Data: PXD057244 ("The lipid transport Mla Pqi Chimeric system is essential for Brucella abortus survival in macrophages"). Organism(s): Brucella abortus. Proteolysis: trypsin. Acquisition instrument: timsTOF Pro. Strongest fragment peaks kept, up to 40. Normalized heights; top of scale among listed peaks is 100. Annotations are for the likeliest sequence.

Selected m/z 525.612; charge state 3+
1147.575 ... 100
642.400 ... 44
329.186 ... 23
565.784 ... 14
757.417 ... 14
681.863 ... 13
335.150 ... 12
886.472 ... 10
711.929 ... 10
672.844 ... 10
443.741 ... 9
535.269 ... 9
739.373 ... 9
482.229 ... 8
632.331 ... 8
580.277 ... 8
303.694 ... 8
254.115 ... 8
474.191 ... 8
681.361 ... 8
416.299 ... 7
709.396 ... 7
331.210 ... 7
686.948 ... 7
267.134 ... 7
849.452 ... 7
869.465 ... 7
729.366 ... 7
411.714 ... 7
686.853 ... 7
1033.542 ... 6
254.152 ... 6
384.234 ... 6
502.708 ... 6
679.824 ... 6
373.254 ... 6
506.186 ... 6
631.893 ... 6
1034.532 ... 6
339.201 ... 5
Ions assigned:
1147.575: y9
642.400: y5
329.186: int. NTI
565.784: y9-NH3^2
757.417: y6
886.472: y7
672.844: y11-NH3^2
443.741: y7^2
681.361: y11^2
416.299: y3
729.366: y12-H2O^2
1033.542: y8
Best candidate: VNTINFEDPEKIR, probability 0.99
PTMs: none | Bonds covered: 7 of 12 | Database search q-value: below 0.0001 | Protein: Transcription termination factor Rho (rho, Q57AJ4) | Position in protein: 119-131 | Taxon: Brucella abortus